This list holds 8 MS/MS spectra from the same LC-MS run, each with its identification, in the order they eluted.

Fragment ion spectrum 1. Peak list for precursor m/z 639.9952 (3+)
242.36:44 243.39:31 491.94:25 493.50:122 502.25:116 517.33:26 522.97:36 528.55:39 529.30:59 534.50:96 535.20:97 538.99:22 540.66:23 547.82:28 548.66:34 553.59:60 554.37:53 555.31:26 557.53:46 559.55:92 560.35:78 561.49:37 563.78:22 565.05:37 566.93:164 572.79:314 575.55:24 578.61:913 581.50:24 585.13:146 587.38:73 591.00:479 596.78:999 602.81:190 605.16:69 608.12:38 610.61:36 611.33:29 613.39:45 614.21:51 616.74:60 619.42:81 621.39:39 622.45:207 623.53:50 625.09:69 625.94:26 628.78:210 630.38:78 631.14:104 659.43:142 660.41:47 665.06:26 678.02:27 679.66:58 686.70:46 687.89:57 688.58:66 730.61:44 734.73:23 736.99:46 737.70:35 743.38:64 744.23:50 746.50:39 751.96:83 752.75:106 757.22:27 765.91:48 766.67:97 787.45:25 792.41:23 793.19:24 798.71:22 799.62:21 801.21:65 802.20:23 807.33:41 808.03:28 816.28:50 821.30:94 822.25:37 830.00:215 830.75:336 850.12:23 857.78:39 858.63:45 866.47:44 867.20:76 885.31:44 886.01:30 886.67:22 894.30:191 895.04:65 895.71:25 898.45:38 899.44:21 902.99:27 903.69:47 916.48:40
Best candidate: ADTQKDKEQKRMAQQL
Chance of being right: 0.99
Also possible: -
PTMs: none; Molecular formula: C78H136N26O28S; Matched intensity: 21%; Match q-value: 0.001; From protein: CUGBP Elav-like family member 1 (CELF1, Q92879); Protein positions: 186-201; Stretches of unproven order: A1-Q4, K5-D6, Q9-Q14
Peak identities:
596.78 b15+++
830.00 b14++
894.30 b15++
659.43 b6
502.25 y8++
751.96 y12++
660.41 b6 M+1
916.48 b8
787.45 b7

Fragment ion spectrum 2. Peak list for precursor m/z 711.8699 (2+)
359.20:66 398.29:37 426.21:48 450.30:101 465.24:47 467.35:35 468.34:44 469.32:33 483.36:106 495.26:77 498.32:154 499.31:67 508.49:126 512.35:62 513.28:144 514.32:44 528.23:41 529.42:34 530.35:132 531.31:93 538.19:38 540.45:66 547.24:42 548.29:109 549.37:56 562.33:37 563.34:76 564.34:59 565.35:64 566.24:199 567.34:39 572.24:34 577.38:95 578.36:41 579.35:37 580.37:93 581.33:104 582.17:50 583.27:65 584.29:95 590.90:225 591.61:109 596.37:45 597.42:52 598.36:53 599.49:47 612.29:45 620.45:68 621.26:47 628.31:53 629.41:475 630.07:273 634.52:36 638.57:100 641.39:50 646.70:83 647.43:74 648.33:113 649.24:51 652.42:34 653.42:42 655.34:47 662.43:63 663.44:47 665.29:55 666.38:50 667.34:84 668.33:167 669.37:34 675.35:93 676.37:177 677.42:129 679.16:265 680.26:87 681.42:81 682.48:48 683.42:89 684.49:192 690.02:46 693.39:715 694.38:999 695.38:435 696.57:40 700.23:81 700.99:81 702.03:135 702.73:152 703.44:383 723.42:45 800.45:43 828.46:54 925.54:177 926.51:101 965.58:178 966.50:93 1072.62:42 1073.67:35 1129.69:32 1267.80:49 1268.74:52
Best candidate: IESKHKSDFGKF
Chance of being right: 0.99
Also possible: -
PTMs: none; Molecular formula: C65H99N17O19; Matched intensity: 21%; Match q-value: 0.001; From protein: Calreticulin (CALR, P27797); Protein positions: 38-49; Stretches of unproven order: I1-E2, S3-K4, S7-D8
Peak identities:
629.41 b11++
590.90 y10++
965.58 y8
925.54 b8
498.32 y4
702.73 p-H2O++
483.36 y8++
926.51 b8 M+1
577.38 b5-H2O
966.50 y8 M+1
683.42 y6-NH3
700.23 y6
499.31 y4 M+1
828.46 y7
596.37 y5-NH3
723.42 b6
1072.62 b9
1073.67 b9 M+1
1129.69 b10

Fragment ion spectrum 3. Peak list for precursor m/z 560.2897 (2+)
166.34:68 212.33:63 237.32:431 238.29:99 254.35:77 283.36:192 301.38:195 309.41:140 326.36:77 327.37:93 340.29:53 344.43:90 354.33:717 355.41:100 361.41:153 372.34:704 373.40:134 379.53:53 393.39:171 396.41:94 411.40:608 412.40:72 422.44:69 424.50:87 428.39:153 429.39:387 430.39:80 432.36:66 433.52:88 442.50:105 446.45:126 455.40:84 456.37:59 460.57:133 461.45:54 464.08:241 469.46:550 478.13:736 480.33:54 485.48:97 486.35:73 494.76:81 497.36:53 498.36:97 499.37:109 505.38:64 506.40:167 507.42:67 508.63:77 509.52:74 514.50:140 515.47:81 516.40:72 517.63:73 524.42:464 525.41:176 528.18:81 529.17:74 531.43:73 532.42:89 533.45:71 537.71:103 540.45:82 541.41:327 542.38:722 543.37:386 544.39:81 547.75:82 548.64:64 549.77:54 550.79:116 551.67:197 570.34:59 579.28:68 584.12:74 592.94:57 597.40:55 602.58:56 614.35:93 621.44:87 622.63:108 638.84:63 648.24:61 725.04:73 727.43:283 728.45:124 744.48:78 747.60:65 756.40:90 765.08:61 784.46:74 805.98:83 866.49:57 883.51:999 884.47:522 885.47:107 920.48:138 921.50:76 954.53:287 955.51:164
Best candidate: AKNGQDLGVAF
Chance of being right: 0.99
Also possible: -
PTMs: none; Molecular formula: C49H78N14O16; Matched intensity: 29%; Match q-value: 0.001; From protein: Heterogeneous nuclear ribonucleoprotein U (HNRNPU, Q00839); Protein positions: 422-432; Stretches of unproven order: A1-K2, N3-Q5
Peak identities:
883.51 b9
354.33 b4-NH3
884.47 b9 M+1
237.32 y2
954.53 b10
727.43 b7
393.39 y4
506.40 y5
955.51 b10 M+1
920.48 y9
728.45 b7 M+1
499.37 b5
355.41 b4-NH3 M+1
614.35 b6
621.44 y6
921.50 y9 M+1
784.46 b8
507.42 y5 M+1
866.49 b9-NH3
597.40 b6-NH3

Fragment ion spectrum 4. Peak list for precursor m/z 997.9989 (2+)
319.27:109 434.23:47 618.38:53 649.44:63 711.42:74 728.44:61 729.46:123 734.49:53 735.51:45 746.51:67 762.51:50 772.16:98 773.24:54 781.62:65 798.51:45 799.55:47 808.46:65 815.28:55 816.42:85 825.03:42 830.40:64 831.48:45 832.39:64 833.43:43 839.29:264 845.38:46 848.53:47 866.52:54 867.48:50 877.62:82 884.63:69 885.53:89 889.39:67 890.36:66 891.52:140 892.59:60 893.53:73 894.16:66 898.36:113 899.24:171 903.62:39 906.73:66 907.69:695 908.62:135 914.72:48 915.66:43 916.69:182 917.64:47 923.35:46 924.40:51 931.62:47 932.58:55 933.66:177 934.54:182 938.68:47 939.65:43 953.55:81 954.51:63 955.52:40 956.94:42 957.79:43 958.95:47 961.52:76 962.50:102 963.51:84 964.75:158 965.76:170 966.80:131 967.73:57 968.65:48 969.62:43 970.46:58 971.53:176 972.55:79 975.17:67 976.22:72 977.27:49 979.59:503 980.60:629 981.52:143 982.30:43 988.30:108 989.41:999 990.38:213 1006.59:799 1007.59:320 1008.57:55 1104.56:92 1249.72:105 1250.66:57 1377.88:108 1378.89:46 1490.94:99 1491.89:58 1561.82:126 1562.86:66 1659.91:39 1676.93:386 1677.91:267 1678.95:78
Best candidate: KIRHNIEDGSVQLADHY
Chance of being right: 0.99
Also possible: -
PTMs: none; Molecular formula: C86H135N27O28; Matched intensity: 37%; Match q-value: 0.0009; From protein: Green fluorescent protein (GFP, P42212); Protein positions: 166-182; Stretches of unproven order: K1-I2, H4-N5
Peak identities:
1006.59 b8
907.69 b16++
1676.93 b15
1007.59 b8 M+1
1677.91 b15 M+1
971.53 y9-H2O
891.52 b7
1561.82 b14
319.27 y2
1377.88 b12
1249.72 b11
1490.94 b13
1104.56 y10
877.62 y15++
746.51 y6
1562.86 b14 M+1
649.44 b5
728.44 y6-H2O
892.59 b7 M+1
1491.89 b13 M+1
1250.66 b11 M+1
932.58 y8
618.38 y5
734.49 a6
762.51 b6
799.55 y14++
434.23 y3
1378.89 b12 M+1
845.38 y7
1659.91 b15-NH3

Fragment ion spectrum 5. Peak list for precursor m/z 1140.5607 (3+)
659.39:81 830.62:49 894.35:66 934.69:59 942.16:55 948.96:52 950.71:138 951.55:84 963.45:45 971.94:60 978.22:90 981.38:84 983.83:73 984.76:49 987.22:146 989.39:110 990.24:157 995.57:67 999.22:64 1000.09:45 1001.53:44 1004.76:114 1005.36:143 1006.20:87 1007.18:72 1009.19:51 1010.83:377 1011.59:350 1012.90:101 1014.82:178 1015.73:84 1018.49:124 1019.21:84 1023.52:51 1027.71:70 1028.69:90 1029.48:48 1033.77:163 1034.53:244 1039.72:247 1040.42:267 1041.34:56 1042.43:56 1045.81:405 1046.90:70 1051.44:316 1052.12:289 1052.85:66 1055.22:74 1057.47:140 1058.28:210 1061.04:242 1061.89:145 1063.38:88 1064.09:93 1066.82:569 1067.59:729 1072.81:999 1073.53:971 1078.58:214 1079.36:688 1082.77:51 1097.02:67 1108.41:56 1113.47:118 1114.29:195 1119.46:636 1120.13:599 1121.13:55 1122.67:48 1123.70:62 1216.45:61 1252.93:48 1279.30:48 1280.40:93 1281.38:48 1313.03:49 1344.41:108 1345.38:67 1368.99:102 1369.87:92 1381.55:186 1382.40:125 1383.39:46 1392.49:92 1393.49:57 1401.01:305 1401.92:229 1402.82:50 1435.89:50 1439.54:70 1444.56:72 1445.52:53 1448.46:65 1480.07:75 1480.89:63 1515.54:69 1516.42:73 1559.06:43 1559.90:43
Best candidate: ADTQKDKEQKRMAQQLQQQM[Oxidation]QQISAASVW
Chance of being right: 0.90
Also possible: -
PTMs: oxidation on M20; Molecular formula: C142H235N45O49S2; Matched intensity: 20%; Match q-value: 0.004; From protein: CUGBP Elav-like family member 1 (CELF1, Q92879); Protein positions: 186-214; Stretches of unproven order: A1-D6, K7-L16, Q18-M20, S24-A26
Peak identities:
1072.81 b28+++
1010.83 b26+++
1401.01 b23++
1039.72 b27+++
1078.58 b18++ or y27+++
1381.55 y23++
1014.82 b17++
950.71 b16++
989.39 y9
1344.41 b22++
1280.40 b21++
659.39 b6

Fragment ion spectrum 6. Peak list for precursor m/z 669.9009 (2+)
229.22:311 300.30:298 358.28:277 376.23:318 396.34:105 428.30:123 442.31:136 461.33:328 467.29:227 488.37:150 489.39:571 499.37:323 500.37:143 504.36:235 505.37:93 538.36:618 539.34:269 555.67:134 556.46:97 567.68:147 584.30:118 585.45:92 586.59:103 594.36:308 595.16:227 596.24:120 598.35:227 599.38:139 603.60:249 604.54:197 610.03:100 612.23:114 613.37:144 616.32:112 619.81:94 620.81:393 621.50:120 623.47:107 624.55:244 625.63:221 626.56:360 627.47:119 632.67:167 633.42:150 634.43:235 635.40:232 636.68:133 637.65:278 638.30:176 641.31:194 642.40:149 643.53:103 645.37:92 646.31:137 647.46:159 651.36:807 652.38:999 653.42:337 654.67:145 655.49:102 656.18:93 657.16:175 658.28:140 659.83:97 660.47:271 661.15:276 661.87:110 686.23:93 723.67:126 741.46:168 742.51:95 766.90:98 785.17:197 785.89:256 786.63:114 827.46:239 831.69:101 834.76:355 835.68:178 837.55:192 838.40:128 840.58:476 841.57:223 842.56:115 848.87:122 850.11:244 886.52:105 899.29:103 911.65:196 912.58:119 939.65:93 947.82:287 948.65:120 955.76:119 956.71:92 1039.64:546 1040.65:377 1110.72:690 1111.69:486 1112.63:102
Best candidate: ATIVKDLVAQAPL
Chance of being right: 0.99
Also possible: -
PTMs: none; Molecular formula: C61H107N15O18; Matched intensity: 24%; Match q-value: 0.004; From protein: Metastasis-associated protein MTA2 (MTA2, O94776); Protein positions: 518-530; Stretches of unproven order: A1-L7, P12-L13
Peak identities:
1110.72 b11
1039.64 b10
1111.69 b11 M+1
840.58 b8
1040.65 b10 M+1
499.37 y5
229.22 y2
300.30 y3
661.15 p-H2O++
598.35 y6
841.57 b8 M+1
911.65 b9
741.46 b7
500.37 y5 M+1
428.30 y4
912.58 b9 M+1
742.51 b7 M+1

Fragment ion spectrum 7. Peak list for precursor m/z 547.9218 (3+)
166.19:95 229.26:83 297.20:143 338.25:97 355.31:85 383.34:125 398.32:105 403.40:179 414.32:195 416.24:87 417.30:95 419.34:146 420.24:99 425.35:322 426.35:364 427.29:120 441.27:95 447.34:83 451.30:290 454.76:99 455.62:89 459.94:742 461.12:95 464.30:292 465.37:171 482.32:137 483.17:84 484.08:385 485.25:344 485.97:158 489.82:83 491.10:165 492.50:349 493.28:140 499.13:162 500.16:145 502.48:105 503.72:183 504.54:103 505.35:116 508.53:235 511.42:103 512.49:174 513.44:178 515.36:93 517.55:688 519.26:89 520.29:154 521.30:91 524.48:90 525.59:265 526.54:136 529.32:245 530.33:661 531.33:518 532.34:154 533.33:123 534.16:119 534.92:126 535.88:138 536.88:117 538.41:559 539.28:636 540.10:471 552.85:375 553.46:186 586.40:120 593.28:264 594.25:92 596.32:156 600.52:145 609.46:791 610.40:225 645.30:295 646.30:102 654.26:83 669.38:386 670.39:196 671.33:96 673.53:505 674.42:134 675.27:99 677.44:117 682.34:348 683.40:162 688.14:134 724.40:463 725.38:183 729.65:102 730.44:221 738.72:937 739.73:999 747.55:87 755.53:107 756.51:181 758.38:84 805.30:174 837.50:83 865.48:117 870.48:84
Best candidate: DHPDQPDLDAIKMF
Chance of being right: 0.99
Also possible: -
PTMs: none; Molecular formula: C72H108N18O24S; Matched intensity: 28%; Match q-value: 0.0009; From protein: CUGBP Elav-like family member 1 (CELF1, Q92879); Protein positions: 6-19; Stretches of unproven order: D1-Q5, P6-D7
Peak identities:
609.46 y5
459.94 b8++
517.55 b9++
538.41 y4
673.53 b12++
724.40 y6
552.85 b10++
425.35 y3
525.59 y9++
593.28 b5
610.40 y5 M+1
725.38 y6 M+1
403.40 b7++
419.34 y7++
297.20 y2
166.19 y1
594.25 b5 M+1
837.50 y7

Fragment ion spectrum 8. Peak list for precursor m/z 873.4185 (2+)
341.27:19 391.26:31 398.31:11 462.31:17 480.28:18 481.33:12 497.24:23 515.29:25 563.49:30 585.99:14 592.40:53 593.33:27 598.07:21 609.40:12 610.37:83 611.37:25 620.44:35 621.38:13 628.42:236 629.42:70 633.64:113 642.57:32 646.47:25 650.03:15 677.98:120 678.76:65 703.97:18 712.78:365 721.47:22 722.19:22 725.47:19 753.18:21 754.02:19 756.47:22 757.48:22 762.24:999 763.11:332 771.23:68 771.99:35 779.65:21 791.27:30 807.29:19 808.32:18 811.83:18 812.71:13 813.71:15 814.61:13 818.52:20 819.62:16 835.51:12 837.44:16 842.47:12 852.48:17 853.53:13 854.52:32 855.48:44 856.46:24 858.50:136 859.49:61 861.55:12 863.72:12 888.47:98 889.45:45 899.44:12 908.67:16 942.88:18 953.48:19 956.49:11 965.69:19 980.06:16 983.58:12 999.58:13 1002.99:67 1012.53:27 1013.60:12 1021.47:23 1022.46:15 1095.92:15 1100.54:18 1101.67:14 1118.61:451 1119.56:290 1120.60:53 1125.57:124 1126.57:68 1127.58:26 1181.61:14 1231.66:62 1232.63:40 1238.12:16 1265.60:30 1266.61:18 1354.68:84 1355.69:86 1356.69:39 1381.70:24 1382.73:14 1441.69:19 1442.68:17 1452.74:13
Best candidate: SSPQDLPYPDPAIAQF
Chance of being right: 0.90
Also possible: -
PTMs: none; Molecular formula: C80H116N18O26; Matched intensity: 29%; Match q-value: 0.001; From protein: Heat shock 70 kDa protein 4 (HSPA4, P34932); Protein positions: 447-462; Stretches of unproven order: S1-D5, P9-D10, P11-I13, A14-F16
Peak identities:
1118.61 y10
1119.56 y10 M+1
628.42 b6 or y6-H2O
858.50 y8
888.47 b8
610.37 b6-H2O
1231.66 y11
859.49 y8 M+1
889.45 b8 M+1
1232.63 y11 M+1
646.47 y6
515.29 b5
1381.70 b13
497.24 b5-H2O
1021.47 y9
1022.46 y9 M+1
1382.73 b13 M+1

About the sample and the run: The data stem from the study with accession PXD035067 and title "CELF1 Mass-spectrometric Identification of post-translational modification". Species of origin: Homo sapiens. The study asks how phosphorylation controls the stability of the RNA-binding protein CELF1 during epithelial-to-mesenchymal transition of breast epithelial cells. GFP-tagged CELF1 was expressed in MCF-10A cells treated with TGF-beta and the proteasome inhibitor MG-132, pulled down with GFP-trap, gel-purified and digested separately with trypsin or chymotrypsin to map post-translational modification sites. GFP-trap immunoprecipitation of GFP-CELF1, SDS-PAGE gel excision (50-120 kDa), trypsin or chymotrypsin digestion; nano-LC C18 45 min gradient, Orbitrap Fusion Lumos DDA top 30, CID ion trap MS/MS; Mascot search with phospho and GlyGly modifications. Conditions of this sample: strain: MCF-10A; material: cells, GFP-CELF1 immunoprecipitate gel band; genotype: overexpression of GFP-tagged wild-type CELF1; extract: chymotrypsin digest. Digestion of the proteins employed chymotrypsin. Peptides were fragmented with CID and the spectra were recorded on Orbitrap Fusion Lumos. The fragment scans are low resolution (about ±0.5 m/z).